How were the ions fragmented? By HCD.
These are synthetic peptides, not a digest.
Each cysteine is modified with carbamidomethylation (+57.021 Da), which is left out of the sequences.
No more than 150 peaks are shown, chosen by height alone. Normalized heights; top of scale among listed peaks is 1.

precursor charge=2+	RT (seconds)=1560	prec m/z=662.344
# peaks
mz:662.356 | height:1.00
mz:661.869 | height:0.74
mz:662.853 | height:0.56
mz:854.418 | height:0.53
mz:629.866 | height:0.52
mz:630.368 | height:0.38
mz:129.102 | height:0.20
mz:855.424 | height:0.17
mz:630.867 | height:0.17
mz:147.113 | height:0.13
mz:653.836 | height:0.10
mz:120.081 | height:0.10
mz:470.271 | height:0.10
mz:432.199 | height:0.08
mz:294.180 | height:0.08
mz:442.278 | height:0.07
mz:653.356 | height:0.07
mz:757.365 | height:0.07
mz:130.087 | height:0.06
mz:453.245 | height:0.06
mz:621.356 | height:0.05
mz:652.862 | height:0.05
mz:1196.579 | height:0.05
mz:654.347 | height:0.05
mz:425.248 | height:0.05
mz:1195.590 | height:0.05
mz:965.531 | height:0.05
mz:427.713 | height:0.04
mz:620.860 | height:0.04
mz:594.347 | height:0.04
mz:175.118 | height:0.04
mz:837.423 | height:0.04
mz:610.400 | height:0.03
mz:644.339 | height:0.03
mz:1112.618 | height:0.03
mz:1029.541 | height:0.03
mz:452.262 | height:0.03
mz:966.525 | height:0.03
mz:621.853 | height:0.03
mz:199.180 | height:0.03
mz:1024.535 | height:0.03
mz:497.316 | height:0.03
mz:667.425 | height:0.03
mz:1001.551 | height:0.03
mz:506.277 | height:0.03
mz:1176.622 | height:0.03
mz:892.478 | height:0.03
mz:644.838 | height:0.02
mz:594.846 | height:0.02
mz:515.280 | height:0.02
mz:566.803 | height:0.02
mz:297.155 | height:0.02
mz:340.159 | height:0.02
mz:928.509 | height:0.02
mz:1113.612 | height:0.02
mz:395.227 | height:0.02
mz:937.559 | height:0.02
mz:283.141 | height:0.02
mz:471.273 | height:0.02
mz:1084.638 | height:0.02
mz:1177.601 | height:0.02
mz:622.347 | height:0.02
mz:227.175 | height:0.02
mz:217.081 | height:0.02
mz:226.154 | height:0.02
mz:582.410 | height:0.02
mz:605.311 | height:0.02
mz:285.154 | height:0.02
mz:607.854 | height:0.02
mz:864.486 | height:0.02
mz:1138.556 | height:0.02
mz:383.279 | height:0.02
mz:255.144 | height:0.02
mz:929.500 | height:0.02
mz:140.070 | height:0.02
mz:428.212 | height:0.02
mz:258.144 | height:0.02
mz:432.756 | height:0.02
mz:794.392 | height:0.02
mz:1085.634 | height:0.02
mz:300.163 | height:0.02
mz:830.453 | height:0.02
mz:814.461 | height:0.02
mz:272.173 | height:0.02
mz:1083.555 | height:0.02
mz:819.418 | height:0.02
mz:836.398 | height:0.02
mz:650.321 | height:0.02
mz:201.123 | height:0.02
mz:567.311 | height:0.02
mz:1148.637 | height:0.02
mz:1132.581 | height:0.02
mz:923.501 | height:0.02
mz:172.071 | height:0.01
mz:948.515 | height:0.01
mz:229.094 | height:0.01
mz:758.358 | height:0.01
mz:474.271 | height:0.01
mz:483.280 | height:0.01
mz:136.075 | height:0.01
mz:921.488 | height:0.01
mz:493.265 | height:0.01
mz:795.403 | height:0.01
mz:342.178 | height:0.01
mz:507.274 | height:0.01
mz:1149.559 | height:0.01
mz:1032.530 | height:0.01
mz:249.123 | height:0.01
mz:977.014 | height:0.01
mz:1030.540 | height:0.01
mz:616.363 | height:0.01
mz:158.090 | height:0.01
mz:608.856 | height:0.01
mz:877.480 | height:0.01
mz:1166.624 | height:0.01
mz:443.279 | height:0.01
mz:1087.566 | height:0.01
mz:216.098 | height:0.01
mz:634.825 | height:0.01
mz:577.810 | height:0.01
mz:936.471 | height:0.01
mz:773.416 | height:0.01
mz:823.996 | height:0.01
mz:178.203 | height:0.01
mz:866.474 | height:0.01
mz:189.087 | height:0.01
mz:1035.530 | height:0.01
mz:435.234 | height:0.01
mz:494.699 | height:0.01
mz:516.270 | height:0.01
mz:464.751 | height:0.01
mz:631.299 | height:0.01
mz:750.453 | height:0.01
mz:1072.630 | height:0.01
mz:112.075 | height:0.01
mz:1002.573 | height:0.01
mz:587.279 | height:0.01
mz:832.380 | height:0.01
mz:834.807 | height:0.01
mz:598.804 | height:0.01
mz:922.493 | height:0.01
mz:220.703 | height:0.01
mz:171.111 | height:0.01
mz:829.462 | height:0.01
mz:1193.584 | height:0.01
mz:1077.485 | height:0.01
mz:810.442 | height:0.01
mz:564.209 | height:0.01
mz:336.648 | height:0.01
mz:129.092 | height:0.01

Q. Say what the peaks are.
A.
  158.090 y1-NH3
  175.118 y1
  229.094 internal-GNG
  255.144 y2-NH3
  272.173 y2
  283.141 b3-NH3
  285.154 internal-NGL
  300.163 b3
  340.159 b4-NH3
  342.178 internal-GNGL
  427.713 y7^2+
  428.212 y7^2+ iso1
  432.199 y3
  442.278 a5
  443.279 a5 iso1
  452.262 b5-H2O
  453.245 b5-NH3
  470.271 b5
  471.273 b5 iso1
  653.836 p-NH3^2+
  757.365 y6
  836.398 y7-H2O
  854.418 y7
  855.424 y7 iso1
  864.486 a9
  892.478 b9
  1024.535 y9
  1138.556 y10
  1149.559 b11
  1177.601 y11-H2O
  1195.590 y11

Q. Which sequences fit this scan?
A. KGNGLPPLDCPR
Conf.: very strong
Other candidates: -

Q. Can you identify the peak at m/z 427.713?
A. At m/z 427.713 the ion is y7^2+, which denotes the last 7 residues (PPLDCPR), charge 2+.